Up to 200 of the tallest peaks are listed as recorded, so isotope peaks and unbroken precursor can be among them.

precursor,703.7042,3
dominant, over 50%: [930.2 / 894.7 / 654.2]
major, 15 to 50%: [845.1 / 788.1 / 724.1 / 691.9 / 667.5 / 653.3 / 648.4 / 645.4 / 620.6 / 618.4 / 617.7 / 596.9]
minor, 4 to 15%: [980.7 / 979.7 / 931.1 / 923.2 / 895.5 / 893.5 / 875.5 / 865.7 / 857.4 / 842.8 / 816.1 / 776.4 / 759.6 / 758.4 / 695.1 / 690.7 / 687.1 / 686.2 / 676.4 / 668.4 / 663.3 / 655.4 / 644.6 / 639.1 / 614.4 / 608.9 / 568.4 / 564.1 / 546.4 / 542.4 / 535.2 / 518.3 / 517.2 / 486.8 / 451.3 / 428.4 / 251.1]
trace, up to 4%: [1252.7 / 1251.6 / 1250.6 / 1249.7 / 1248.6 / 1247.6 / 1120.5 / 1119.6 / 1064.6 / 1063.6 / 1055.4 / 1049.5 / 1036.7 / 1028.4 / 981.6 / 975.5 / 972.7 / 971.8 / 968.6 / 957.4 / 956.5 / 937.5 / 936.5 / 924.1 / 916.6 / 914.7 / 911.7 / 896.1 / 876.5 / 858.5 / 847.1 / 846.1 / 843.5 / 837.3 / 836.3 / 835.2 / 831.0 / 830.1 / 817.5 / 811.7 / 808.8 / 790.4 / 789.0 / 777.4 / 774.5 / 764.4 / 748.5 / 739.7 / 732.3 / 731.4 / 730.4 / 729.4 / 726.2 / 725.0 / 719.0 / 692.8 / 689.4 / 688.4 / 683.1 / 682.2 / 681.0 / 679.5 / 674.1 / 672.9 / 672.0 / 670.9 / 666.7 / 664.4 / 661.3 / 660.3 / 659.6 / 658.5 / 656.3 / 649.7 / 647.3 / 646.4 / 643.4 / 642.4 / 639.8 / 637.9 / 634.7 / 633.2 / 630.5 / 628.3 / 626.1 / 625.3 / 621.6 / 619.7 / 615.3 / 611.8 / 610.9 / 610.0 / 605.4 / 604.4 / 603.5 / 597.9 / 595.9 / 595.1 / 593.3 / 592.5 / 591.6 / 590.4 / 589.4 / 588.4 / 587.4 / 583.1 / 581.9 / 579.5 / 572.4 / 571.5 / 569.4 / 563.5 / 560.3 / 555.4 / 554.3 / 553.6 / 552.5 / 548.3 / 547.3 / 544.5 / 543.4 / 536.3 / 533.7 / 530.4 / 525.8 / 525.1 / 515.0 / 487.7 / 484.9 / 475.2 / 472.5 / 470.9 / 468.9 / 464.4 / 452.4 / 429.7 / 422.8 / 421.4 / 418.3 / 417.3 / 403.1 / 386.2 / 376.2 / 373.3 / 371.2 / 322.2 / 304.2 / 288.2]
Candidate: (+304.21)-SHSEVQYVVLQNVATM
Confidence: very strong
Modifications: a TMTpro tag on the N-terminus
Theoretical neutral mass: 2108.0897 Da
Explained intensity: 34%
Bond coverage: 10 of 15
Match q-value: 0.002
Protein's organism: Homo sapiens
Measured neutral mass: 2108.091 Da
Labelled peaks:
| m/z | ion |
|---|---|
| 251.1 | y2 |
| 322.2 | y3 |
| 486.8 | b6^2 |
| 535.2 | y5 |
| 536.3 | y5 13C |
| 568.4 | b7^2 |
| 617.7 | b8^2 |
| 645.4 | y6-H2O |
| 646.4 | y6-H2O 13C |
| 663.3 | y6 |
| 664.4 | y6 13C |
| 667.5 | b9^2 |
| 724.1 | b10^2 |
| 776.4 | y7 |
| 777.4 | y7 13C |
| 788.1 | b11^2 |
| 845.1 | b12^2 |
| 875.5 | y8 |
| 876.5 | y8 13C |
| 894.7 | b13^2 |
| 930.2 | b14^2 |
| 980.7 | b15^2 |

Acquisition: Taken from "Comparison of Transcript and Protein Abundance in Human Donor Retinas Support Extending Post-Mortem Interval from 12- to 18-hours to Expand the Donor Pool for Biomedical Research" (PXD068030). The sample was prepared from Homo sapiens. The study tested whether extending the post-mortem interval from 12 to 18 hours changes transcript and protein abundance in human donor retinas. Paired eyes from 7 donors were used: the right eye retina was preserved at 12 hours and the left eye at 18 hours. Proteins were measured by TMTpro 16-plex quantitative proteomics, with all samples in one multiplex split into high-pH fractions. Experimental condition: material: retina (macular punch inferior to fovea); mixed in multiplex: post-mortem interval 12 h and 18 h, 7 donors; fraction: high pH fraction 26% acetonitrile. Digested with trypsin. The spectra come from Orbitrap Eclipse, and fragmentation was by CID. The fragment scans are low resolution (about ±0.5 m/z).